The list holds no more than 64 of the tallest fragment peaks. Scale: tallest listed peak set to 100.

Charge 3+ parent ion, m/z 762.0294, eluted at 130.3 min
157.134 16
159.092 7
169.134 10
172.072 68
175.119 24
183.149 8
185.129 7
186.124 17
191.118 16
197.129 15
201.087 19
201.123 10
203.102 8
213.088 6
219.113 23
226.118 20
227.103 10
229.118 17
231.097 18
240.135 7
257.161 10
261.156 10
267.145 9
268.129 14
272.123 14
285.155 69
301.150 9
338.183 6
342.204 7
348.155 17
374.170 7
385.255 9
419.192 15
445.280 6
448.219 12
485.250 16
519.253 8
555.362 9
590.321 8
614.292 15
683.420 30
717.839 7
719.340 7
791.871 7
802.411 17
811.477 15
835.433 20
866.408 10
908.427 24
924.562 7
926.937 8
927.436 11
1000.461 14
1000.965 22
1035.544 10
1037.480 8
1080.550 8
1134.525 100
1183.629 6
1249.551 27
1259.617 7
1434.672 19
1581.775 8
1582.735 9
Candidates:
  NGIFAEAFGKDPEFFEFYR (prob. 99%)
PTMs: none; Chemical formula: C110H146N24O30; Calculated monoisotopic mass: 2283.0637 Da; Error: +1.2 ppm; Explained intensity: 64%; Backbone bonds with an ion: 12 of 18; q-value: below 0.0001; Observed mass: 2283.066 Da
Marked peaks:
172.072 → b2
175.119 → y1
186.124 → int. GK
191.118 → int. FA-CO
201.087 → int. AE
213.088 → int. DP
219.113 → int. FA
227.103 → int. PE
257.161 → a3
267.145 → b3-H2O
268.129 → b3-NH3
272.123 → int. AEA
285.155 → b3
301.150 → int. GKD
338.183 → y2
348.155 → int. FAE
374.170 → int. PEF
419.192 → int. FAEA
448.219 → int. FGKD
485.250 → y3
614.292 → y4
717.839 → y11++
908.427 → y6
926.937 → y15++
927.436 → y15++ M+1
1000.461 → y16++
1000.965 → y16++ M+1
1037.480 → y7
1134.525 → y8
1249.551 → y9
1434.672 → y11

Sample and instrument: The study covers Alteromonas macleodii and Ruegeria pomeroyi DSS-3. The protease used was trypsin. Analysis was carried out on Orbitrap Fusion.